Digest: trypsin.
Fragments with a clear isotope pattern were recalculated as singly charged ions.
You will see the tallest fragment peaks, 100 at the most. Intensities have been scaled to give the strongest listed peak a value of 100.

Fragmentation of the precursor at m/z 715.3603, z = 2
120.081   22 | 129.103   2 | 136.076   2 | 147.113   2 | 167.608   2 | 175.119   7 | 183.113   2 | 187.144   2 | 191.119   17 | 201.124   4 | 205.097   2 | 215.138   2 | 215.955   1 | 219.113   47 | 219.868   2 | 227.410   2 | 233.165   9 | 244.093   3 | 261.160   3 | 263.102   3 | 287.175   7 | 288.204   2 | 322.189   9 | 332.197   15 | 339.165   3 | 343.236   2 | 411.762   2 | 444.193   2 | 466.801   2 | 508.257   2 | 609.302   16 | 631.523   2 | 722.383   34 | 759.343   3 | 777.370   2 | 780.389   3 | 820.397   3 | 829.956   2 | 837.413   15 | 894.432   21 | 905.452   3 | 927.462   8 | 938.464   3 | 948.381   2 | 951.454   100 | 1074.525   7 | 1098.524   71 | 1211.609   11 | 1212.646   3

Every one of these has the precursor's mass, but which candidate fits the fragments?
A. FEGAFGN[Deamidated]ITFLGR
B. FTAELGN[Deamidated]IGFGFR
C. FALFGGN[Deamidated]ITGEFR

C: FALFGGN[Deamidated]ITGEFR.

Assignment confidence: very high, 99%
Peak labels: 951.454 = y9 | 1098.524 = y10 | 219.113 = b2 | 722.383 = y6 | 120.081 = F immonium | 894.432 = y8 | 191.119 = a2 | 609.302 = y5 | 332.197 = b3 | 837.413 = y7 | 1211.609 = y11 | 233.165 = int(LF-28) | 322.189 = y2 | 175.119 = y1 | 261.160 = int(LF) | 187.144 = int(IT-28) | 508.257 = y4 | 215.138 = int(IT) | 205.097 = int(FG)